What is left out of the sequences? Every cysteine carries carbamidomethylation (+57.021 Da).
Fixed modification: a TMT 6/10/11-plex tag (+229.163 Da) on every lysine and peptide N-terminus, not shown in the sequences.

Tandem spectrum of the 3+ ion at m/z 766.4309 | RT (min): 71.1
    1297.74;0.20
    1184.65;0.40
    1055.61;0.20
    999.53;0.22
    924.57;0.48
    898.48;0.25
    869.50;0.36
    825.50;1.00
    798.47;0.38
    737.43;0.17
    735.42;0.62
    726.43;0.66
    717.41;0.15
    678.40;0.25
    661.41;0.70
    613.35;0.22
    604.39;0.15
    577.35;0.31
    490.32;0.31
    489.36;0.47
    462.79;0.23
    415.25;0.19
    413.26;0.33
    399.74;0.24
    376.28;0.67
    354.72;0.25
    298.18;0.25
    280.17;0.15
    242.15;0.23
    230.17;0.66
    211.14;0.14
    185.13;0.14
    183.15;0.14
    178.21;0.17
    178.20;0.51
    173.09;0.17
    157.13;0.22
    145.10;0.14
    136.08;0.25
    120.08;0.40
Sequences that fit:
* GQPTLVVMELMAHGDLK 99%
PTMs: only the fixed ones | Chemical formula: C96[13C]8H175N23[15N]2O28S2 | Bonds covered: 14 of 16 | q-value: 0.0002 | Protein: Insulin receptor (Insr, P15208) | Residues: 1086-1102
Annotation:
  376.28 y1
  489.36 y2
  604.39 y3
  661.41 y4
  798.47 y5
  399.74 y5++
  869.50 y6
  415.25 b2
  613.35 b4
  726.43 b5
  825.50 b6
  924.57 b7
  1055.61 b8
  1184.65 b9
  1297.74 b10
  230.17 cleaved tag

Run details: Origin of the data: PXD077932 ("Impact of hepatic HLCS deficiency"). Species: Mus musculus. The sample: run type: fraction series; material: liver; genotype: Hlcs floxed; time: 24 h fasted; tmt mix: eGFP-injected control and iCre-injected Hlcs liver knockout; fraction: 10. Peptides were generated by digestion with trypsin. Instrument and fragmentation method: Orbitrap Fusion Lumos, HCD.